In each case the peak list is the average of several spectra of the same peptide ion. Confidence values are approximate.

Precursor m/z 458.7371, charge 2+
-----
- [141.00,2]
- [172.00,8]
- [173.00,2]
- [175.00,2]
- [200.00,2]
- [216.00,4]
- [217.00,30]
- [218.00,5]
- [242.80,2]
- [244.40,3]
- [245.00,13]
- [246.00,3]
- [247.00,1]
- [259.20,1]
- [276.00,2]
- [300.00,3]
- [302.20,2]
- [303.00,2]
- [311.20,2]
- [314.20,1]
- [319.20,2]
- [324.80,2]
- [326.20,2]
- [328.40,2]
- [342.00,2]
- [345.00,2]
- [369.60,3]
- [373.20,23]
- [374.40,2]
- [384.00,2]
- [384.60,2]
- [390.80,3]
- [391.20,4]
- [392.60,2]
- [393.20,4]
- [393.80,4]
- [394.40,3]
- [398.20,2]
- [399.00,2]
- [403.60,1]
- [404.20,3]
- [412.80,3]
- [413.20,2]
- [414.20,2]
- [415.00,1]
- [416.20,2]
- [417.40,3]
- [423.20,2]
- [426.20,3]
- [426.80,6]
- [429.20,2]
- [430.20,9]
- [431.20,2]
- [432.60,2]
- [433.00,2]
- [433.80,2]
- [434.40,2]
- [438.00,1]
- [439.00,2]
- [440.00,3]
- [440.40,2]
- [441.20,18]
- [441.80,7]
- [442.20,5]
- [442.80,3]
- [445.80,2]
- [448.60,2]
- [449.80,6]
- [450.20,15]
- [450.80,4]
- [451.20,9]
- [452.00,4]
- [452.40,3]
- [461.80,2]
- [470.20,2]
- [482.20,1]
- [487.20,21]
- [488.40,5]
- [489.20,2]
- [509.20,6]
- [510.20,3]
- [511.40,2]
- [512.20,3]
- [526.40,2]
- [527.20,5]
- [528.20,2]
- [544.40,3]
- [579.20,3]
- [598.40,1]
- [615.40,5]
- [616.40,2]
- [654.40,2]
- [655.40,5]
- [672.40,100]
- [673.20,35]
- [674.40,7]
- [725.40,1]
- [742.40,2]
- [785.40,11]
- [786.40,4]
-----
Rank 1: MLGQNPTR 0.99
Elemental formula: C37H65N13O12S
Theoretical neutral mass: 915.4596 Da
Matched intensity: 45%
Backbone bonds with an ion: 5 of 7
Explained peaks: y3+ = 373.20 | y4+ = 487.20 | y5+ = 615.40 | y6+ = 672.40 | y7+ = 785.40 | b2+ = 245.00 | b3+ = 302.20 | b4+ = 430.20 | b5-NH3+ = 527.20 | a2+ = 217.00 | y3+ isotope = 374.40 | b4+ isotope = 431.20 | y4+ isotope = 488.40 | b5-NH3+ isotope = 528.20 | y5+ isotope = 616.40 | y7+ isotope = 786.40

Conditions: Species sampled: Danio rerio. Which fragmentation method? CID. The fragment scans are low resolution (about ±0.5 m/z).